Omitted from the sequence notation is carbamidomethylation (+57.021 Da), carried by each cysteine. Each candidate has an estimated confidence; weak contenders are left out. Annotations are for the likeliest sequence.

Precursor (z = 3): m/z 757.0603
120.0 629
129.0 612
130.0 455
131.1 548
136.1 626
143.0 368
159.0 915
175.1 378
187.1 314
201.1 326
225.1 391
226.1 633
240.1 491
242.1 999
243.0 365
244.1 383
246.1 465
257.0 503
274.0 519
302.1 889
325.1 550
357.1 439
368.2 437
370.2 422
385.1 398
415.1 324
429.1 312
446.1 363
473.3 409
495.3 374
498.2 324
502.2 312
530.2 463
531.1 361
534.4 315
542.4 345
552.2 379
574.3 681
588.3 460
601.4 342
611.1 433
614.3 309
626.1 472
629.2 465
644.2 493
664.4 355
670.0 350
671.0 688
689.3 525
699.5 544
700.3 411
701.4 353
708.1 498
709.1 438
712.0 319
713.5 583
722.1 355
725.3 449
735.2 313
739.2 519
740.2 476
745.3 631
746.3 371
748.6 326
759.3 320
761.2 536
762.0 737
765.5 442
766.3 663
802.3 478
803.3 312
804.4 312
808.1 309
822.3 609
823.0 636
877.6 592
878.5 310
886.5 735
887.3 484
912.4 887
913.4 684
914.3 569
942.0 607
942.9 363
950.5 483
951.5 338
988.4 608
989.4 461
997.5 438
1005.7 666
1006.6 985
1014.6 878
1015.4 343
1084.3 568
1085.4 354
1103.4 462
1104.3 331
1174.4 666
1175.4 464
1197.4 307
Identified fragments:
175.1,y1
246.1,y2
446.1,y4
574.3,y5
689.3,y6
802.3,y7
988.4,y8
1103.4,y9
552.2,y9++
1174.4,y10
644.2,y11++
822.3,y14++
886.5,y15++
950.5,y16++
1014.6,y17++
242.1,b2
370.2,b3
498.2,b4
626.1,b5
739.2,b6
912.4,b15++
159.0,Imm-W
803.3,y7 iso1
989.4,y8 iso1
1104.3,y9 iso1
1175.4,y10 iso1
Rank 1: LQQQQIDQLADWLDKAEAR
Confidence: 99%
Modifications: none; Calculated monoisotopic mass: 2268.1499 Da; Intensity explained: 30%; Cleavages seen: 15 of 18; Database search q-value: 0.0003; From protein: Dystrophin (A0A913WTM4); Protein's organism: Exaiptasia diaphana; Residues the ladder does not order: L1-Q2, D7-Q8, A16-E17

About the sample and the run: The sample comes from Exaiptasia diaphana. Proteins were digested with trypsin. Mass spectrometer Orbitrap Fusion Lumos, fragmentation HCD. The fragment scans are low resolution (about ±0.5 m/z).